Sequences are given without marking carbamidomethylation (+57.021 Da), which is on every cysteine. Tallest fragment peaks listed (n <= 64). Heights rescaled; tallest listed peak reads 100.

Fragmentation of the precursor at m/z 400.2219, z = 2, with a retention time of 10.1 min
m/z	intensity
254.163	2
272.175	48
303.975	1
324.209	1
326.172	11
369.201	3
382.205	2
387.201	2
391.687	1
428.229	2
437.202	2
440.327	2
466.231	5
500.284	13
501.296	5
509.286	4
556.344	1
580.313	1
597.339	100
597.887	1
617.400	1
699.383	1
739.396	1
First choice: TTPLDPR (0.98)
Elemental formula: C34H58N10O12; Error: +7.1 ppm; Backbone bonds with an ion: 4 of 6; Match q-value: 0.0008; Protein's organism: Phytophthora nicotianae
Fragment annotation: 272.175 is y2 +PR, 387.201 is y3 +D, 500.284 is y4 +L, 597.339 is y5 +P, 254.163 is y2-H2O, 580.313 is y5-NH3, 326.172 is int. PLD

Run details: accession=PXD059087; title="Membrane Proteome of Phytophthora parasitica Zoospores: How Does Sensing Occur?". The sample comes from Phytophthora nicotianae. The study asks which membrane proteins of Phytophthora parasitica zoospores could mediate environmental sensing, and whether they are polarized between flagella and cell body. Flagella and cell bodies were separated by vortexing, enriched for membrane proteins, gel-fractionated into bands and analysed by label-free LC-MS/MS in four biological replicates per fraction. Experimental condition: material: zoospore flagella membrane fraction; time: zoospore stage; medium: V8 liquid medium, then 2% water agar for 7 days, zoospores released in water; extract: membrane-enriched (Mem-PER), SDS-PAGE gel band in-gel tryptic digest. Protease: trypsin. Instrument: timsTOF Pro.